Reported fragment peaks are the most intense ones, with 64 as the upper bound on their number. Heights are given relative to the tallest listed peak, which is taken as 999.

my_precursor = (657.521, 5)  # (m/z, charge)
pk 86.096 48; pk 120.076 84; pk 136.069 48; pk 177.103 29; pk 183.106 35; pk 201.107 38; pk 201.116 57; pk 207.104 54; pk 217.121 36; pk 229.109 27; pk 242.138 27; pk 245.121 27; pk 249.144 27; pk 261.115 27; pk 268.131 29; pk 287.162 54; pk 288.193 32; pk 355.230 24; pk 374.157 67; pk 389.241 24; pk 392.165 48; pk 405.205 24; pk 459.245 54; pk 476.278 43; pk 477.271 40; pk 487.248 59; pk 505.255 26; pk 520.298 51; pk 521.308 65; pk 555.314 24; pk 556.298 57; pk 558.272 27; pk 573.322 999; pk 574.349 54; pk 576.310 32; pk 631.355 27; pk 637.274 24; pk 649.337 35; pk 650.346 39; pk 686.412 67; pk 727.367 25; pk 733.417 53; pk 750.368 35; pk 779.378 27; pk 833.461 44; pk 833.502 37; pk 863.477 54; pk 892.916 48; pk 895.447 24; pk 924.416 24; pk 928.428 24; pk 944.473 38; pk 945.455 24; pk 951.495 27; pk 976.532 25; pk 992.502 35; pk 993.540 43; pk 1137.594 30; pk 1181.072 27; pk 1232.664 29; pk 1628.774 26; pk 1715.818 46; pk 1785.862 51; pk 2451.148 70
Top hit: EVYIAGILQHIEEAGIHSGDSAC(cam)FIPSTLR
Match confidence: 90%
Modified residues: carbamidomethylation on C23
Chemical formula: C145H227N39O46S
Intensity explained: 58%
Backbone bonds with an ion: 11 of 29
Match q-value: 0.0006
Precursor neutral mass: 3282.569 Da
Annotation: y5 at 573.322, b23 at 2451.148, b3-18 at 374.157, y6 at 686.412, b4-18 at 487.248, y5-17 at 556.298, a2 at 201.116, y4-17 at 459.245, y5^2 at 287.162, L/I immonium at 86.096, b3 at 392.165, y4 at 476.278, y8 at 993.540, a4 at 477.271, y7 at 833.502, y2 at 288.193, b5 at 576.310, b22-17^2 at 1137.594, b5-18 at 558.272, b2 at 229.109, b4 at 505.255, internal ILQ at 355.230, y5-18 at 555.314, y3 at 389.241, internal YIAG at 405.205

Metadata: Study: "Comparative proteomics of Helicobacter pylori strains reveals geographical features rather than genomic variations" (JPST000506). Recorded for this sample: organism: Helicobacter pylori. The protein sample was treated with trypsin for digestion.